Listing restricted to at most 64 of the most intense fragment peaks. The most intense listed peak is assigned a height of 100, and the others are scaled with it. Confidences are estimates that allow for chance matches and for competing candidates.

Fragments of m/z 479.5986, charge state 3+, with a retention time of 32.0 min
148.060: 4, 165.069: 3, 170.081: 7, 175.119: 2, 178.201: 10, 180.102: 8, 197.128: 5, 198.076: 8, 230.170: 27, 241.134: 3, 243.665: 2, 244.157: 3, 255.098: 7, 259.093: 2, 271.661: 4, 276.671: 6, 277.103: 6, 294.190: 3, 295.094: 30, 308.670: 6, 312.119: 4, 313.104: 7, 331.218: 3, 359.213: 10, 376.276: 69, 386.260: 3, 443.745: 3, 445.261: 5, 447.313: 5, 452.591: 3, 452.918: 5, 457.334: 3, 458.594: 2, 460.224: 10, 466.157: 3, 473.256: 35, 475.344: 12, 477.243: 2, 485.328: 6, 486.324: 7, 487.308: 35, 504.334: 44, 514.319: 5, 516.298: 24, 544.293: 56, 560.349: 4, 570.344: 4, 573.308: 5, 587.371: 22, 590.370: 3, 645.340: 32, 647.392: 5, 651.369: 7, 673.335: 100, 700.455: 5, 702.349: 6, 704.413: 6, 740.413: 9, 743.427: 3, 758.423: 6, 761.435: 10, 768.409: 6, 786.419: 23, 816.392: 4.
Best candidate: (tmt)-ENAELM(ox)QK(tmt)
Estimated confidence: confident
Mods: a TMT 6/10/11-plex tag on the N-terminus, oxidation on M6 and a TMT 6/10/11-plex tag on K8
Chemical formula: C55[13C]8H107N13[15N]2O20S
Monoisotopic mass: 1435.7747 Da
Mass error: -0.5 ppm
Share of listed intensity explained: 68%
Bond coverage: 7 of 7
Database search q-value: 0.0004
Source protein: Transport and Golgi organization protein 1 homolog (Mia3, Q8BI84)
Protein's organism: Mus musculus
Measured neutral mass: 1435.774 Da
Residues the ladder does not order: none
Interpreted peaks: [(673.335, "b4"), (376.276, "y1"), (544.293, "b3"), (504.334, "y2"), (487.308, "y2-NH3"), (473.256, "b2"), (645.340, "a4"), (230.170, "whole tag"), (516.298, "a3"), (786.419, "b5"), (587.371, "y3-CH4SO"), (359.213, "b1"), (486.324, "y2-H2O"), (651.369, "y3"), (758.423, "a5"), (768.409, "b5-H2O"), (700.455, "y4-CH4SO"), (445.261, "a2"), (244.157, "y2-NH3++"), (331.218, "a1")]

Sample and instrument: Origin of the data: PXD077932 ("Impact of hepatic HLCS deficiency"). Sample species: Mus musculus. Experimental condition: run type: fraction series; material: liver; genotype: Hlcs floxed; time: 24 h fasted; tmt mix: eGFP-injected control and iCre-injected Hlcs liver knockout; fraction: 20. Protease used: trypsin. Acquired on Orbitrap Fusion Lumos with HCD.